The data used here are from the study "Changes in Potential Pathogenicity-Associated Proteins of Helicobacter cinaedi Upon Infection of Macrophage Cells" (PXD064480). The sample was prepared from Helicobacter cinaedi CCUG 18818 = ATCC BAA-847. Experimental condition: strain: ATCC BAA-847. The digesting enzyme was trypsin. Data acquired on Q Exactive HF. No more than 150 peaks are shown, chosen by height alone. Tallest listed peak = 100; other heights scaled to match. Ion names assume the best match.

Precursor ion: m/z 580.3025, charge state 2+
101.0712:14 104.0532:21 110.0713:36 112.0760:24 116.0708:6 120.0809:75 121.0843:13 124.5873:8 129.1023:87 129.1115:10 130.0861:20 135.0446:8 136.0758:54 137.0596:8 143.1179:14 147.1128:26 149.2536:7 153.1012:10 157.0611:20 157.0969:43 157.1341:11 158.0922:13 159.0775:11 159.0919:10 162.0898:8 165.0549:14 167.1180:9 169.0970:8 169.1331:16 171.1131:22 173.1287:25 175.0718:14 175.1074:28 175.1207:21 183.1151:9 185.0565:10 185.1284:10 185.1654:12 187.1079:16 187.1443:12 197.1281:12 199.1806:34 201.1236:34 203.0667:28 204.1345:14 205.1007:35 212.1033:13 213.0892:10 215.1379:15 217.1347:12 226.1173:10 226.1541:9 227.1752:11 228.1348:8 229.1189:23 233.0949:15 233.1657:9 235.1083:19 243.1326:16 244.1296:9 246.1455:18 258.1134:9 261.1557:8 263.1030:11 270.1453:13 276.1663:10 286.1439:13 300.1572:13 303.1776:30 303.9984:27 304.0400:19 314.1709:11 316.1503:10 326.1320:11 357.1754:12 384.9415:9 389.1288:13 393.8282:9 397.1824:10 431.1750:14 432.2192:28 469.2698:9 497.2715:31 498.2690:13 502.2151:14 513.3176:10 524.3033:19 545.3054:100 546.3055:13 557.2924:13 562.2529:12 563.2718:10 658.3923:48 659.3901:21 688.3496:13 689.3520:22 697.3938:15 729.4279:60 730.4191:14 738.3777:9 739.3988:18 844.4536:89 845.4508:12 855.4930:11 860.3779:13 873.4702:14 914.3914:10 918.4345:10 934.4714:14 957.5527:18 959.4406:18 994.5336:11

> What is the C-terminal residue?
R, that is, arginine.

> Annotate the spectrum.
175.1207,y1 +R
303.1776,y3 +AG
432.2192,y4 +E
545.3054,y5 +L
658.3923,y6 +I
729.4279,y7 +A
844.4536,y8 +D
203.0667,b2 +SD
316.1503,b3 +L
431.1750,b4 +D
502.2151,b5 +A
158.0922,y1-17
185.0565,b2-18
175.0718,a2
300.1572,int(LDA)
314.1709,int(LEA)
546.3055,y5 isotope
659.3901,y6 isotope
845.4508,y8 isotope

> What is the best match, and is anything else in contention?
SDLDAILEAGR
Confidence: secure, 99%
Other possibilities: none

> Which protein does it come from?
Nitroreducatase family protein (HCBAA847_0825, A0AAI8MM00), residues 24 to 34.

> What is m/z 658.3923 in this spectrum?
The peak at m/z 658.3923 is assigned to y6, which represents the last 6 residues (ILEAGR), charge 1+.

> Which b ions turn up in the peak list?
b2, b3, b4 and b5.

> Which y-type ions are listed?
y1, y3, y4, y5, y6, y7 and y8.